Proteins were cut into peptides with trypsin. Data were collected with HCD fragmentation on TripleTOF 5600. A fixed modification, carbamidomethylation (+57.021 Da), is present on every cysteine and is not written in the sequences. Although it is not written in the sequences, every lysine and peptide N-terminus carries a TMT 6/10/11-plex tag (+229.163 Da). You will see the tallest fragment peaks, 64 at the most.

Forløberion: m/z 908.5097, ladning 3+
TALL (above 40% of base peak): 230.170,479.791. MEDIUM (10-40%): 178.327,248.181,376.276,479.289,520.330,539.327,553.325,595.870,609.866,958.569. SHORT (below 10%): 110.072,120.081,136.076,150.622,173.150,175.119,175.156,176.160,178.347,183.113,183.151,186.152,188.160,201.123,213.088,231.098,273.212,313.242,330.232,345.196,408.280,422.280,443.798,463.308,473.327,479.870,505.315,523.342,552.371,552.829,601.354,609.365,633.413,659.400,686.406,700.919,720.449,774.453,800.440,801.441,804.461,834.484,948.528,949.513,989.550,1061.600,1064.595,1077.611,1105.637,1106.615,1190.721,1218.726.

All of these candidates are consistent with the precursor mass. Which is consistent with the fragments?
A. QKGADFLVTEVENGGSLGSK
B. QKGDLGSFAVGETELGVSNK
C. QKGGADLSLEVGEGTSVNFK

QKGADFLVTEVENGGSLGSK, choice A. Compare the matched b and y ions: 16 for A, 1 for B and 2 for C.

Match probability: 99%
Peak labels: immonium F at 120.081; int. VT-H2O at 183.113; int. VT at 201.123; int. TE-H2O at 213.088; intact tag at 230.170; int. TE at 231.098; a1 at 330.232; y1 at 376.276; b4(2+) at 422.280; y2 at 463.308; b5(2+) at 479.791; y3 at 520.330; b6(2+) at 553.325; b7-NH3(2+) at 601.354; b7(2+) at 609.866; y4 at 633.413; b8(2+) at 659.400; b9-H2O(2+) at 700.919; y5 at 720.449; b10(2+) at 774.453; y14-NH3(2+) at 801.441; y7 at 834.484; y8 at 948.528; b5 at 958.569; b6 at 1105.637; b7 at 1218.726